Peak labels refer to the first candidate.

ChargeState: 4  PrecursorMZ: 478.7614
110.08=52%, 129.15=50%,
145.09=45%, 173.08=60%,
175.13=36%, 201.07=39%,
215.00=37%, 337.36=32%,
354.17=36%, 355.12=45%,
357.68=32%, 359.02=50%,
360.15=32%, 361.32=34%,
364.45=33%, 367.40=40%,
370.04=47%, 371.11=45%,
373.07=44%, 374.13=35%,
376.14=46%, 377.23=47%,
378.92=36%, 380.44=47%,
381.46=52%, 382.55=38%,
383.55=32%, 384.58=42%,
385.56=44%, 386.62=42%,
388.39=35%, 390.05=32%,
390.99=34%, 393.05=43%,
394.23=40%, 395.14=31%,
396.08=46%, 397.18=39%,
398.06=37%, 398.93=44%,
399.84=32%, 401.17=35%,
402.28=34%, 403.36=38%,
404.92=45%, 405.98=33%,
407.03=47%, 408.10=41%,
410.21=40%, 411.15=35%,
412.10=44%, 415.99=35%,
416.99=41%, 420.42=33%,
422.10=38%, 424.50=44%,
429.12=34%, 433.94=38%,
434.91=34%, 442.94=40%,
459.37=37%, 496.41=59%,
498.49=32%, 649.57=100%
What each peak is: {"y1": 175.13, "y3": 359.02, "y4": 496.41, "y9²⁺": 498.49, "y12²⁺": 649.57, "b2": 173.08, "b4": 373.07, "b9²⁺": 459.37, "a2": 145.09, "immonium H": 110.08}
Putative peptide: ATAEEISSKTGNKVHAIR
Match probability: 90%
PTMs: none; Formula: C80H138N26O28; Theoretical neutral mass: 1911.0174 Da; Protein match: 2,4-dienoyl-CoA reductase [(3E)-enoyl-CoA-producing], mitochondrial (Decr1, Q9CQ62); Residues: 98-115; Taxon: Mus musculus; Residues whose order the peaks leave open: A1-T2, A3-E4, E5-I6, S7-K9, T10-V14, A16-I17

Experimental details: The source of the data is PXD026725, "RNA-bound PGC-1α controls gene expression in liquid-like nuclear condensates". The origin of the sample is Mus musculus. The study asks how the C-terminal domain of the transcriptional coactivator PGC-1α binds RNA and assembles protein complexes in muscle cells. Recombinant His-tagged PGC-1α CTD was used to pull down interacting proteins from C2C12 myotube nuclear extracts, with or without RNase treatment, against no-bait controls; TMT proteomics was also performed. Proteolysis was carried out with trypsin. MS2 resolution: low (0.5 m/z tolerance).